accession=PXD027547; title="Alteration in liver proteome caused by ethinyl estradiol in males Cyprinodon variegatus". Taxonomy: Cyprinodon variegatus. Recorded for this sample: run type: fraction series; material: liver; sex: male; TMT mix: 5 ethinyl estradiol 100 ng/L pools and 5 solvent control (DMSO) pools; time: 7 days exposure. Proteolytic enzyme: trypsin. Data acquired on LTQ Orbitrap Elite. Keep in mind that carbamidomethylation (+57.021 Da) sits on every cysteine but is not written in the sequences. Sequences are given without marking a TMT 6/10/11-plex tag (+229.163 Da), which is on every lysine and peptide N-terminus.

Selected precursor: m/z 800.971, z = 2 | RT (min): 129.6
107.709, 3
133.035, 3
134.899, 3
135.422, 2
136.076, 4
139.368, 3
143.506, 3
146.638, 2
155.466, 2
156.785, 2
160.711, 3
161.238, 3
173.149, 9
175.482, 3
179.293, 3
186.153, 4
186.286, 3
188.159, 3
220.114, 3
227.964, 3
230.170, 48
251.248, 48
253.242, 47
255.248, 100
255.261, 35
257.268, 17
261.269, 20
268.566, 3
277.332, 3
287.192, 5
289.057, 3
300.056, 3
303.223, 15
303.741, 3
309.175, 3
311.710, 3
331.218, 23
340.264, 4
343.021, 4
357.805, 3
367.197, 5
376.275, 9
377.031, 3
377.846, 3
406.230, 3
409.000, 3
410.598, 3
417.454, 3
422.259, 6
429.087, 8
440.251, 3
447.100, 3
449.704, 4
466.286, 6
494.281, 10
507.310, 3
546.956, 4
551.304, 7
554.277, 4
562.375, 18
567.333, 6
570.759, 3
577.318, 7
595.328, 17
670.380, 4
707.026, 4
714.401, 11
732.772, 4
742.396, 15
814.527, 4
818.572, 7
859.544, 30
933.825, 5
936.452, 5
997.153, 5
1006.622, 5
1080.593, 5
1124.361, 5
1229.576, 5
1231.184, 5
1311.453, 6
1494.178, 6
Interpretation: TYTFPSISVK
Chance of being right: 99%
Modifications: only the fixed ones
Calculated monoisotopic mass: 1599.9278 Da
Intensity explained: 31%
Cleavages seen: 6 of 9
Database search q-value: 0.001
Source protein: N-acyl-aromatic-L-amino acid amidohydrolase (A0A3Q2DPA8)
Residues the ladder does not order: P5-I7, S8-V9
Fragment matches: [(136.076, "immonium Y"), (230.170, "tag ion"), (303.223, "a1"), (331.218, "b1"), (376.275, "y1"), (466.286, "a2"), (494.281, "b2"), (562.375, "y3"), (567.333, "a3"), (577.318, "b3-H2O"), (595.328, "b3"), (714.401, "a4"), (742.396, "b4"), (859.544, "y6"), (1006.622, "y7")]